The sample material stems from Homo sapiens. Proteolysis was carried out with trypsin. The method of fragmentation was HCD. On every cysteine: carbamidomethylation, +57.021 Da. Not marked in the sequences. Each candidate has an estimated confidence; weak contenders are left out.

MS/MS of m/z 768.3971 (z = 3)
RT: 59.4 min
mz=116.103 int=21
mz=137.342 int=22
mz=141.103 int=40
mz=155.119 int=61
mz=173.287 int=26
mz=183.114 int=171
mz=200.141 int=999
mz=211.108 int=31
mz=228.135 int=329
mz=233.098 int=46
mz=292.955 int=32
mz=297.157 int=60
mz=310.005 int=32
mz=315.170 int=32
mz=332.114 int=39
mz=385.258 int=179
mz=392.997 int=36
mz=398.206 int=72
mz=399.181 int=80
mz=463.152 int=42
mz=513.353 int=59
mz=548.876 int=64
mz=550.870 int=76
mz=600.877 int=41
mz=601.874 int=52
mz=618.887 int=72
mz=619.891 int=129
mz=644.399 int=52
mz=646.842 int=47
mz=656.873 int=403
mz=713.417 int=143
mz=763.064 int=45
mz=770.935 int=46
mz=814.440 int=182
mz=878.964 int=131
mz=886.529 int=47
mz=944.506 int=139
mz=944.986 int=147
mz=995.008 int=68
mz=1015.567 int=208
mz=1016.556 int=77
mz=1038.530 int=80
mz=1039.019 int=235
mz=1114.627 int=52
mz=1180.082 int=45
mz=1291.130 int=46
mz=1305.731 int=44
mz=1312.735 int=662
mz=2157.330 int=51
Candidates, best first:
1) NISTMESDLPTVEELMKPIR | 0.99
PTMs: none
Formula: C98H167N25O34S2
Precursor mass error: +6.3 ppm
From protein: Centrosomal protein of 162 kDa (CEP162, Q5TB80)
Protein's organism: Homo sapiens
Order taken from the database: N1-I2, P10-T11, E14-L15, P18-R20
Identified fragments:
mz=116.103 int=21 unknown
mz=137.342 int=22 unknown
mz=141.103 int=40 unknown
mz=155.119 int=61 unknown
mz=173.287 int=26 unknown
mz=183.114 int=171 unknown
mz=200.141 int=999 a2
mz=211.108 int=31 b2-NH3
mz=228.135 int=329 b2
mz=233.098 int=46 int TM
mz=292.955 int=32 unknown
mz=297.157 int=60 b3-H2O
mz=310.005 int=32 unknown
mz=315.170 int=32 b3
mz=332.114 int=39 int ESD
mz=385.258 int=179 y3
mz=392.997 int=36 unknown
mz=398.206 int=72 b4-H2O
mz=399.181 int=80 b4-NH3
mz=463.152 int=42 int MESD
mz=513.353 int=59 y4
mz=548.876 int=64 unknown
mz=550.870 int=76 unknown
mz=600.877 int=41 unknown
mz=601.874 int=52 unknown
mz=618.887 int=72 unknown
mz=619.891 int=129 unknown
mz=644.399 int=52 y5
mz=646.842 int=47 unknown
mz=656.873 int=403 y11^2
mz=713.417 int=143 y12^2
mz=763.064 int=45 unknown
mz=770.935 int=46 y13^2
mz=814.440 int=182 y14^2
mz=878.964 int=131 y15^2
mz=886.529 int=47 y7
mz=944.506 int=139 y16^2
mz=944.986 int=147 unknown
mz=995.008 int=68 y17^2
mz=1015.567 int=208 y8
mz=1016.556 int=77 unknown
mz=1038.530 int=80 y18^2
mz=1039.019 int=235 unknown
mz=1114.627 int=52 y9
mz=1180.082 int=45 unknown
mz=1291.130 int=46 unknown
mz=1305.731 int=44 unknown
mz=1312.735 int=662 y11
mz=2157.330 int=51 unknown